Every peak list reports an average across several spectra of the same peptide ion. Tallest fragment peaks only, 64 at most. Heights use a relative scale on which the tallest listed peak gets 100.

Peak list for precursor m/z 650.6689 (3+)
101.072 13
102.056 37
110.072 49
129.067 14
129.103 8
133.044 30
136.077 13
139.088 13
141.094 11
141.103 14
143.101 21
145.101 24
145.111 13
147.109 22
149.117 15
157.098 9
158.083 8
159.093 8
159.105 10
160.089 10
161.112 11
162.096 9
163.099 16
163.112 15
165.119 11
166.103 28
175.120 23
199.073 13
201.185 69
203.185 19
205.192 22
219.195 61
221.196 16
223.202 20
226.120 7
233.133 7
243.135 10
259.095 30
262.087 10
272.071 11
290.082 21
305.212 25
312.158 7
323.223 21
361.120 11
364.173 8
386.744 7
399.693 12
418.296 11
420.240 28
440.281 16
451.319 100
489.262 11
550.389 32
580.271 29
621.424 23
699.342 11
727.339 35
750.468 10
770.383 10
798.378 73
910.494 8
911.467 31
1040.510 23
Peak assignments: 102.06 -> E immonium; 133.04 -> C(cam) immonium; 305.21 -> intact tag; 361.12 -> int C(cam)EA; 420.24 -> b1; 451.32 -> y1; 550.39 -> y2; 580.27 -> b2; 621.42 -> y3; 699.34 -> a3; 727.34 -> b3; 750.47 -> y4; 770.38 -> a4; 798.38 -> b4; 910.49 -> y5; 911.47 -> b5; 1040.51 -> b6
Rank 1: (itraq8)-DC(cam)FALEC(cam)EAVK(itraq8) (0.99)
Theoretical neutral mass: 1948.9848 Da; Bonds covered: 10 of 10; Species: Escherichia coli; Order taken from the database: none

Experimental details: Source species: Escherichia coli. Fragmentation technique: HCD.